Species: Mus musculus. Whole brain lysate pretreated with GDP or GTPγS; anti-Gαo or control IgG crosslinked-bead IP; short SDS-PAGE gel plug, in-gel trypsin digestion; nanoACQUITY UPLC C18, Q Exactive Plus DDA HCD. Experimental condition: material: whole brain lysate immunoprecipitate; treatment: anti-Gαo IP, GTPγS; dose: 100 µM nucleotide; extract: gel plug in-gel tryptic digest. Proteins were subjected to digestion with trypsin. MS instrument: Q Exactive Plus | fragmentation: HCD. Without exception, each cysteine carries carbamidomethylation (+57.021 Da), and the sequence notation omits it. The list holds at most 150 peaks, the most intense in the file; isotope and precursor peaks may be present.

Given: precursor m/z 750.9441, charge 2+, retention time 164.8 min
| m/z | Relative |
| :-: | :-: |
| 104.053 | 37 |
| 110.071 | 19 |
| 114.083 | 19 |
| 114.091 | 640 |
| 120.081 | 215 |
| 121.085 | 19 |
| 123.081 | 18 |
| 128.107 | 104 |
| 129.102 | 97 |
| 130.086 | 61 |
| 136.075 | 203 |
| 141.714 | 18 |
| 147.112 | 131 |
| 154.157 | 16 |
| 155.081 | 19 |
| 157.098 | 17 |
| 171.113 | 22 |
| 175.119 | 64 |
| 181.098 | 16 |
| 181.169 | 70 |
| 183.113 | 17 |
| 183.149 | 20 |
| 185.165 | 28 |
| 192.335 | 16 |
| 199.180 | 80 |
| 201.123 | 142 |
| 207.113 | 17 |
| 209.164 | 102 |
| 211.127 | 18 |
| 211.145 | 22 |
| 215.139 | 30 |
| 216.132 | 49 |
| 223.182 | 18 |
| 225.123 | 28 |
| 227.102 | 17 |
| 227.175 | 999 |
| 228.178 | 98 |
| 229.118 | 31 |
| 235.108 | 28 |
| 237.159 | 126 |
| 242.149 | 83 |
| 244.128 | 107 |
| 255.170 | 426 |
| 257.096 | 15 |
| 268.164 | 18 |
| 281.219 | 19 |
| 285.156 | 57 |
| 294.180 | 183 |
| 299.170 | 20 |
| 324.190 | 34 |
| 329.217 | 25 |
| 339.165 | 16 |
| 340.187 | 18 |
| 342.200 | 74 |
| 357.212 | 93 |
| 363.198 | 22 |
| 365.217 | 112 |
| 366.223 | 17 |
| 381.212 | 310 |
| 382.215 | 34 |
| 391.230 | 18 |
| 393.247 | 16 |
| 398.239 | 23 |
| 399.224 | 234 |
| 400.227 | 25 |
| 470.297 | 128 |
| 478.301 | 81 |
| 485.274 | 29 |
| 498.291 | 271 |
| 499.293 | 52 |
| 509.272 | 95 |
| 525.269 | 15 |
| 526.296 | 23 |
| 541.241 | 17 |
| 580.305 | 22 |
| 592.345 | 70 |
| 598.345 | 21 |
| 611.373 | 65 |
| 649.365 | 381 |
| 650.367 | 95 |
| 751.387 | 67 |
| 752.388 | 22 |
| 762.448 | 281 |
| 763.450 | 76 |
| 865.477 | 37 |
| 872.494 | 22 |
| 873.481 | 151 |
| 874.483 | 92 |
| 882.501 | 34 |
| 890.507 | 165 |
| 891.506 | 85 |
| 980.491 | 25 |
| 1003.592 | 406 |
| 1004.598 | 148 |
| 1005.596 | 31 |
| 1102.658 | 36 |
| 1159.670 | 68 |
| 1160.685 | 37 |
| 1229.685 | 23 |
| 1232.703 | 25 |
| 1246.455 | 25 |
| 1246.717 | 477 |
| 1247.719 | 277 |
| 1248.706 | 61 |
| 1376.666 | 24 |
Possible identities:
  [+42.0106]-VISGVLQLGNIAFK (85%)
Formula: C70H117N17O19 | Monoisotopic mass: 1499.8712 Da | Backbone bonds with an ion: 12 of 13 | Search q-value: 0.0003 | Observed mass: 1499.874 Da | Residues the ladder does not order: V1-I2
Peak annotations: 147.112 y1 | 294.180 y2 | 365.217 y3 | 478.301 y4 | 592.345 y5 | 649.365 y6 | 762.448 y7 | 890.507 y8 | 1003.592 y9 | 1102.658 y10 | 1159.670 y11 | 1246.717 y12 | 255.170 b2 | 342.200 b3 | 399.224 b4 | 498.291 b5 | 611.373 b6 | 129.102 y1-H2O | 130.086 y1-NH3 | 873.481 y8-NH3 | 1229.685 y12-NH3 | 237.159 b2-H2O | 324.190 b3-H2O | 381.212 b4-H2O | 114.091 a1 | 227.175 a2 | 470.297 a5 | 157.098 internal-GV | 171.113 internal-LG | 183.113 internal-IS-H2O | 201.123 internal-IS | 242.149 internal-LQ | 244.128 internal-SGV | 285.156 internal-LGN | 299.170 internal-QLG | 357.212 internal-ISGV | 398.239 internal-GVLQ | 120.081 F immonium | 121.085 F immonium 13C | 228.178 a2 13C | 366.223 y3 13C | 382.215 b4-H2O 13C | 400.227 b4 13C | 499.293 b5 13C | 650.367 y6 13C | 763.450 y7 13C | 874.483 y8-NH3 13C | 891.506 y8 13C | 1004.598 y9 13C | 1005.596 y9 13C2 | 1247.719 y12 13C